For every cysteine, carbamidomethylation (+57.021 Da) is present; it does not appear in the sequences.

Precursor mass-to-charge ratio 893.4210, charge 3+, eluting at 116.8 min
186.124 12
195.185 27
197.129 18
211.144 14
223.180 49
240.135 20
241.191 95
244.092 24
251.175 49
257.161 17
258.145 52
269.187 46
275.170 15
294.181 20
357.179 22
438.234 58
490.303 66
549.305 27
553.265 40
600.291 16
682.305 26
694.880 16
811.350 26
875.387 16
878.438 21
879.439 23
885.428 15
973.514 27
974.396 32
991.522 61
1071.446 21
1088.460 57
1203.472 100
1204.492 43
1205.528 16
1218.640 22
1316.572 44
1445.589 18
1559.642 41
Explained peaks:
275.170 y2 +QK
438.234 y3 +Y
553.265 y4 +D
682.305 y5 +E
811.350 y6 +E
974.396 y7 +Y
1088.460 y8 +N
1203.472 y9 +D
1316.572 y10 +I
1445.589 y11 +E
1559.642 y12 +N
1205.528 y19++
269.187 b2 +[+42.0106]-LL
878.438 b7
991.522 b8 +I
257.161 y2-H2O
258.145 y2-NH3
1071.446 y8-NH3
251.175 b2-H2O
973.514 b8-H2O
241.191 a2
244.092 int(EN)
357.179 int(ENI)
879.439 b7 isotope
Possible identities:
1) [+42.0106]-LLTQHENIKNEIDNYEEDYQK [85%]
PTMs: acetylation on the N-terminus | Molecular formula: C116H176N30O43 | Intensity explained: 71% | Source protein: Spectrin beta chain, non-erythrocytic 1 (Sptbn1, Q62261) | Residues: 1100-1120

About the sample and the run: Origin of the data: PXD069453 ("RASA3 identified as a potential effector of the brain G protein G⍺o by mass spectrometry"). The sample under study is from Mus musculus. Sample conditions: material: whole brain lysate immunoprecipitate; treatment: anti-Gαo IP, GDP; dose: 100 µM nucleotide; extract: gel plug in-gel tryptic digest. Digestion protease: trypsin. MS used: Q Exactive Plus.